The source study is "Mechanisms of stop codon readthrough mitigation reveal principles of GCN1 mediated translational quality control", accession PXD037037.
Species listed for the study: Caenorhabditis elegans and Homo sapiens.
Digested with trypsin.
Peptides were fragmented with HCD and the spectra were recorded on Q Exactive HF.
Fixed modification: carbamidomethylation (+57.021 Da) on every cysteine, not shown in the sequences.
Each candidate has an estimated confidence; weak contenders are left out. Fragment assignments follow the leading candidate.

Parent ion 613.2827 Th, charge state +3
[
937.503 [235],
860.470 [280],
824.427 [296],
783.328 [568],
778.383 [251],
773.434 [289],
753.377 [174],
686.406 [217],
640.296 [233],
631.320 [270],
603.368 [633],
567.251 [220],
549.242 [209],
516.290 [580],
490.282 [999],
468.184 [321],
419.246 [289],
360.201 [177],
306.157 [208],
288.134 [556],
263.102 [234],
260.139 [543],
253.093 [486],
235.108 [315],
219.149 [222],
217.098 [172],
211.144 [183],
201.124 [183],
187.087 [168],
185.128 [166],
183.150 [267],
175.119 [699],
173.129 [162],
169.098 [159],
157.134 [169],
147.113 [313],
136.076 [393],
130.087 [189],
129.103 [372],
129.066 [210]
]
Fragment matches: 175.12: y1, 253.09: b2, 306.16: y2, 419.25: y3, 468.18: b4, 490.28: y4, 549.24: b5-H2O, 567.25: b5, 603.37: y5, 686.41: y6-CH4SO, 773.43: y7-CH4SO, 783.33: b7, 860.47: y8-CH4SO
Likeliest peptide: DHNTVTDMSSM(ox)IALMR
Probability correct: 65%
Other candidates: DHNTVTDM(ox)SSMIALMR (35%)
Organism: Caenorhabditis elegans